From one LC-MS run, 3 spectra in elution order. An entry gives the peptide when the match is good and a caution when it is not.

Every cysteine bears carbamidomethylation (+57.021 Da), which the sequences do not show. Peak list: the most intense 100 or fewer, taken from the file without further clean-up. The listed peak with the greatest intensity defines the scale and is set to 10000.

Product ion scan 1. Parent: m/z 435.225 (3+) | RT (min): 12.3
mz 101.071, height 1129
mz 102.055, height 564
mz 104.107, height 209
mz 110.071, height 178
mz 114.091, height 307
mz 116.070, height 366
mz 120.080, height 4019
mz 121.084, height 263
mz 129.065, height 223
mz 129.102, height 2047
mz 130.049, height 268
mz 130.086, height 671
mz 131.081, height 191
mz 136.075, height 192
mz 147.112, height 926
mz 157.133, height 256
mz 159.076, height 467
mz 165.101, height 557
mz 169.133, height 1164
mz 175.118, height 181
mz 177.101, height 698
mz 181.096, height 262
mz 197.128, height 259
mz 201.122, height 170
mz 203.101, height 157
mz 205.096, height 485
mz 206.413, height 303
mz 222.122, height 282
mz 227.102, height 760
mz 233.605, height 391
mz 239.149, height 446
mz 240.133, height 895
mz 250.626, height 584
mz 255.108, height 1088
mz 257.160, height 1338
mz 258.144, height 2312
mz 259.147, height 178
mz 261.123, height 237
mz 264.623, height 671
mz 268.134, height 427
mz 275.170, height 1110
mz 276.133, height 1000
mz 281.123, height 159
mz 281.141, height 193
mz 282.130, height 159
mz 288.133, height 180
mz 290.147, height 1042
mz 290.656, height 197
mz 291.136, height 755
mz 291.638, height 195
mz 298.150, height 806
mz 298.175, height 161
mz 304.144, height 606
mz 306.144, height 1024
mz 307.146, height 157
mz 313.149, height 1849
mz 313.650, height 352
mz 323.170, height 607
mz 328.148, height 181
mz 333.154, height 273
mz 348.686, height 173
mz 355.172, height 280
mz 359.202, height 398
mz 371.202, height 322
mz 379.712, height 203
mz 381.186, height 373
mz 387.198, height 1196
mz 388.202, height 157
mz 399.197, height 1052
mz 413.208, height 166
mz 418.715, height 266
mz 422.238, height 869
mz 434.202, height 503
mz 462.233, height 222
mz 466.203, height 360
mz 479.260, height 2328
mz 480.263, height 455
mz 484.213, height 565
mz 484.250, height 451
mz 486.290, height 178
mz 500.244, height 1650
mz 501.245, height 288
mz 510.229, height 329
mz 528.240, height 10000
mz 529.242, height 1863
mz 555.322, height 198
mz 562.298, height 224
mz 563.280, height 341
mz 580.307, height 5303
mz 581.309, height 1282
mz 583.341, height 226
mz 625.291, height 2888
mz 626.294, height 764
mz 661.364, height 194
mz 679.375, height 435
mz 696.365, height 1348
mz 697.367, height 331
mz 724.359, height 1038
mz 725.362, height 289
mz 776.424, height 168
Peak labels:
Imm-Q: 101.071
Imm-E: 102.055
Imm-F: 120.080
Imm-F isotope: 121.084
y1-H2O: 129.102
y1-NH3: 130.086
internal-TG-CO: 131.081
y1: 147.112
internal-TG: 159.076
internal-PV-CO: 169.133
internal-GF-CO: 177.101
internal-PV: 197.128
internal-VT: 201.122
internal-GF: 205.096
internal-EP: 227.102
y4^2: 240.133
y2-H2O: 257.160
y2-NH3: 258.144
y2-NH3 isotope: 259.147
b4^2: 264.623
y2: 275.170
internal-FQ: 276.133
b2-NH3: 281.123
internal-TGF-H2O: 288.133
y5^2: 290.656
b2: 298.150
internal-PVT: 298.175
b5-H2O^2: 304.144
internal-TGF: 306.144
internal-TGF isotope: 307.146
b5^2: 313.149
b5^2 isotope: 313.650
internal-TEP: 328.148
internal-GFQ: 333.154
a3: 371.202
y7-H2O^2: 379.712
b3-H2O: 381.186
internal-RTE: 387.198
internal-RTE isotope: 388.202
b3: 399.197
b7^2: 413.208
y3: 422.238
internal-TGFQ: 434.202
y4-NH3: 462.233
y4: 479.260
y4 isotope: 480.263
internal-RTEP: 484.250
a4: 500.244
a4 isotope: 501.245
b4-H2O: 510.229
b4: 528.240
b4 isotope: 529.242
y5-H2O: 562.298
y5-NH3: 563.280
y5: 580.307
y5 isotope: 581.309
b5: 625.291
b5 isotope: 626.294
y6-H2O: 661.364
y6: 679.375
a6: 696.365
a6 isotope: 697.367
b6: 724.359
b6 isotope: 725.362
y7: 776.424
Peptide: [Delta:H(2)C(2)]-DRTEPVTGFQK
How sure: 85%
Close rivals: n/a

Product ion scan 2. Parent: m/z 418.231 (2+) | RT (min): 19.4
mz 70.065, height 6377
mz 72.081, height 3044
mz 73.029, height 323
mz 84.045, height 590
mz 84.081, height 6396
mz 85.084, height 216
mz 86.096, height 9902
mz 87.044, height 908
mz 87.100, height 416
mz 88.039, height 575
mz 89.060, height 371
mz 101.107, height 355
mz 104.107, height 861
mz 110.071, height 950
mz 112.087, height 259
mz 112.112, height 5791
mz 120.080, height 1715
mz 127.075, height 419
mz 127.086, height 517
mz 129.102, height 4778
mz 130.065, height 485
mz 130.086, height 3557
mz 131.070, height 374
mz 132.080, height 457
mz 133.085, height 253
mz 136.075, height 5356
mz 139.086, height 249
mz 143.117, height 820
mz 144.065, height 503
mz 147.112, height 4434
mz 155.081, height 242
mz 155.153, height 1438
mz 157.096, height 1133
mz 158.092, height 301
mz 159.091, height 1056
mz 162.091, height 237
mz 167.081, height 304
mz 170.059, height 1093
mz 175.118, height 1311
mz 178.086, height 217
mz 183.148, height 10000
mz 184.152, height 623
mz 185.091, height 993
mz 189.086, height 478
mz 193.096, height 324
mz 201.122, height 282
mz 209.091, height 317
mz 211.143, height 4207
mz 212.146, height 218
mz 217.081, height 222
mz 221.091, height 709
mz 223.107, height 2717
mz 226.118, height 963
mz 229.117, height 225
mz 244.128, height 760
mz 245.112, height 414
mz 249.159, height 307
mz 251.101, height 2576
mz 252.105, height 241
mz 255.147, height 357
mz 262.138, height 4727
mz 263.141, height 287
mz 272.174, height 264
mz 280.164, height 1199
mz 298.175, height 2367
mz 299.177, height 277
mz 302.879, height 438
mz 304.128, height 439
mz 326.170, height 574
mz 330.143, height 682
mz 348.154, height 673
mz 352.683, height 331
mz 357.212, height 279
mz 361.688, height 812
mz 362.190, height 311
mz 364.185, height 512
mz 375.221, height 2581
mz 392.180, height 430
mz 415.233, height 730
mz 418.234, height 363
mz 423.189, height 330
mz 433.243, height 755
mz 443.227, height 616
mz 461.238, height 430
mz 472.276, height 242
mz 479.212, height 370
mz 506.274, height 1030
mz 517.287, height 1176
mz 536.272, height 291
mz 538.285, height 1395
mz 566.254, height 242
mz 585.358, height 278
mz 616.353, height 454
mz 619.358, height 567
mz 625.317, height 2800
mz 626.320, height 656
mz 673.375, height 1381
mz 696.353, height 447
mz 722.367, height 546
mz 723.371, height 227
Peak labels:
Imm-K-NH3: 84.081
Imm-K-NH3 isotope: 85.084
Imm-L/I: 86.096
Imm-L/I isotope: 87.100
Imm-D: 88.039
Imm-K: 101.107
a1: 112.112
y1-H2O: 129.102
y1-NH3: 130.086
Imm-Y: 136.075
y1: 147.112
a2: 183.148
a2 isotope: 184.152
internal-LD-CO: 201.122
b2: 211.143
b2 isotope: 212.146
internal-SY-CO: 223.107
internal-LD: 229.117
y2-H2O: 244.128
y2-NH3: 245.112
internal-SY: 251.101
internal-SY isotope: 252.105
y2: 262.138
y2 isotope: 263.141
b3-H2O: 280.164
b3: 298.175
b3 isotope: 299.177
y3-H2O: 357.212
internal-SYL: 364.185
y3: 375.221
internal-YLD: 392.180
a4: 433.243
b4-H2O: 443.227
b4: 461.238
internal-SYLD: 479.212
y4: 538.285
y5: 625.317
y5 isotope: 626.320
y6: 696.353
Peptide: [Delta:H(2)C(2)]-LASYLDK
How sure: 85%
Close rivals: n/a

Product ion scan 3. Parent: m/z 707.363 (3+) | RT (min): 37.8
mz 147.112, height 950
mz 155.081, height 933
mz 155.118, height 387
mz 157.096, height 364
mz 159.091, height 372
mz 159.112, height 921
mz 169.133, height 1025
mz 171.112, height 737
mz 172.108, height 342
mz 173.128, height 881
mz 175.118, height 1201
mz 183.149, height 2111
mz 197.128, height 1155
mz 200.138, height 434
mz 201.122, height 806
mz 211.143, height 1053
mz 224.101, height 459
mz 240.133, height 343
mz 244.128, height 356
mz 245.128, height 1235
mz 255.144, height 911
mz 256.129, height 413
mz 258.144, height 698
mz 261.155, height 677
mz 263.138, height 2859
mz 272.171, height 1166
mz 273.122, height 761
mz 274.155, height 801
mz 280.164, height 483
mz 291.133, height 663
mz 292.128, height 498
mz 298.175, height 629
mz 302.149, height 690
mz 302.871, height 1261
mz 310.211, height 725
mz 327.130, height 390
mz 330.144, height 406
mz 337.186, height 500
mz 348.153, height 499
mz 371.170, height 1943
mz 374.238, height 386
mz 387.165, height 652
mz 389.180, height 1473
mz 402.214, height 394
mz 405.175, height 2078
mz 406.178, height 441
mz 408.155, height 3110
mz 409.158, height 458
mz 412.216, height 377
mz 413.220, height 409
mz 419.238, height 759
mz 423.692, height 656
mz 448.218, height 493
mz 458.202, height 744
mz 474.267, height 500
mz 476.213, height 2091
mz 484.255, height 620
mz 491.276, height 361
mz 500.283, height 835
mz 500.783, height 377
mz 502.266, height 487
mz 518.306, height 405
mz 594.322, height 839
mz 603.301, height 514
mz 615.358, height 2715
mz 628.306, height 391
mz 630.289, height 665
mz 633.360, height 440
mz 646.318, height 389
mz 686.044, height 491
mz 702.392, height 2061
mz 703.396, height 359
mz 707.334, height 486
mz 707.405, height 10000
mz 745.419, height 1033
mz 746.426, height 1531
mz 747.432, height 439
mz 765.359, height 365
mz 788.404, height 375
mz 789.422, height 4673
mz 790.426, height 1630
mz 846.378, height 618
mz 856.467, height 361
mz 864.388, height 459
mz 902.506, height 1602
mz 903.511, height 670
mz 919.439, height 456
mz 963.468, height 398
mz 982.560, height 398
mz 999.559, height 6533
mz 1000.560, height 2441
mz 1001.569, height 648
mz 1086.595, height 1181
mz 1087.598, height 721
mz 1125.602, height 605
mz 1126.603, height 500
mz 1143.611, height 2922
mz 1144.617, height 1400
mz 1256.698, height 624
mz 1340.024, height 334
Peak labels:
internal-PG: 155.081
internal-PV-CO: 169.133
internal-LG: 171.112
internal-SL-CO: 173.128
y1: 175.118
internal-PL-CO: 183.149
internal-PV: 197.128
internal-SL: 201.122
internal-PL: 211.143
internal-SLG-H2O: 240.133
internal-FP: 245.128
y2-NH3: 255.144
internal-SLG: 258.144
a2: 263.138
y2: 272.171
b2-H2O: 273.122
internal-SPL-H2O: 280.164
b2: 291.133
internal-GFS: 292.128
internal-SPL: 298.175
internal-PGF: 302.149
b3-H2O: 330.144
b3: 348.153
b4-H2O: 387.165
internal-PGFS: 389.180
y3-NH3: 402.214
b4: 405.175
b4 isotope: 406.178
y3: 419.238
a5: 448.218
b5-H2O: 458.202
b5: 476.213
y9-H2O^2: 491.276
y9^2: 500.283
y9^2 isotope: 500.783
internal-PGFSL: 502.266
y4: 518.306
y5: 615.358
b7: 630.289
y6: 702.392
y6 isotope: 703.396
y7: 789.422
y7 isotope: 790.426
b9-H2O: 846.378
b9: 864.388
y8: 902.506
y8 isotope: 903.511
y9: 999.559
y9 isotope: 1000.560
y9 2nd isotope: 1001.569
y10: 1086.595
y10 isotope: 1087.598
y11-H2O: 1125.602
y11-H2O isotope: 1126.603
y11: 1143.611
y11 isotope: 1144.617
y12: 1256.698
Peptide: [Acetyl]-TFGGAPGFSLGSPLSSPVFPR
How sure: 75%
Close rivals: n/a

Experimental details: In terms of species, the sample is from Mus musculus. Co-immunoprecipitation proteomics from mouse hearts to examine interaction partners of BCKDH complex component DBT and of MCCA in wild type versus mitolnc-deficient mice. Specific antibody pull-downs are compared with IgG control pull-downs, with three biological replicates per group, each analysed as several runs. The sample: genotype: wild type; treatment: anti-DBT antibody pull-down. The digest was prepared with trypsin. These are HCD spectra acquired on Q Exactive.